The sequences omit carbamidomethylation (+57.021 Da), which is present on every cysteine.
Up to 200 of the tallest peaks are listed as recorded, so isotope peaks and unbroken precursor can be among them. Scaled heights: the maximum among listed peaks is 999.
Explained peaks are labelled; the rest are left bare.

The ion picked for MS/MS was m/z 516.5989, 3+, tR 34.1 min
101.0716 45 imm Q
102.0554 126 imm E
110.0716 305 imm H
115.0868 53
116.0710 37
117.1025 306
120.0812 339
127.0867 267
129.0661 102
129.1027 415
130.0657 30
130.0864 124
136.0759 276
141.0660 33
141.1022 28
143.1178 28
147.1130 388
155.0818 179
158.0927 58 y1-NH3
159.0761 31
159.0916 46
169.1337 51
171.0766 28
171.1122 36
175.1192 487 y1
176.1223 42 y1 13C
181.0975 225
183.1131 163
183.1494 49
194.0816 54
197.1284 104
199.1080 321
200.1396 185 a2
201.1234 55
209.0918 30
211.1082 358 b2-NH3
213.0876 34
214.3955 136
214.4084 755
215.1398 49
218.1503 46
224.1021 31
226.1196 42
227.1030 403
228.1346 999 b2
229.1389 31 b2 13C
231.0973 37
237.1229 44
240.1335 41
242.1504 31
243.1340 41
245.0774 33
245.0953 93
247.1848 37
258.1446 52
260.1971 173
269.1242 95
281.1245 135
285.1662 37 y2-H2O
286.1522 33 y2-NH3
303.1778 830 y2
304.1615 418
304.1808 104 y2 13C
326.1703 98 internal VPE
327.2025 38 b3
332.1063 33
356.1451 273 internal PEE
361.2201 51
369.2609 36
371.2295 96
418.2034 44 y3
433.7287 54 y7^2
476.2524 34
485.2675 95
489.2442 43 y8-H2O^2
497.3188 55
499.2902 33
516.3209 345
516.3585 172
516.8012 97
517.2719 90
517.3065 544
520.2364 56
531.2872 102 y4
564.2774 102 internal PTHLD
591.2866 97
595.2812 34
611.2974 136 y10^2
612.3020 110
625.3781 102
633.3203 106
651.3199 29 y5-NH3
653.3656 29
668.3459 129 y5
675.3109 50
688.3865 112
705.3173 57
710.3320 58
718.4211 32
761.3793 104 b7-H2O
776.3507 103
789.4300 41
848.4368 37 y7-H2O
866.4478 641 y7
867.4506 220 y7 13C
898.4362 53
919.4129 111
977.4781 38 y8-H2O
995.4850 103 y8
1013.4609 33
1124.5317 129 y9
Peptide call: VQVPEEPTHLDQR
Estimated confidence: 99%
Modified residues: none; Elemental formula: C66H106N20O23; Monoisotopic mass: 1546.7740 Da; Mass error: +0.6 ppm; Explained intensity: 39%; Protein's organism: Homo sapiens; Neutral mass: 1546.775 Da; Residues whose order the peaks leave open: V1-Q2, P7-T8

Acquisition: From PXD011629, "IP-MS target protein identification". Conditions of this sample: material: SDS-PAGE gel band of immunoprecipitate; treatment: immunoprecipitation with monoclonal antibody; extract: antibody pull-down, in-gel digest. Protein digestion was performed with trypsin. Tandem mass spectra were obtained by HCD.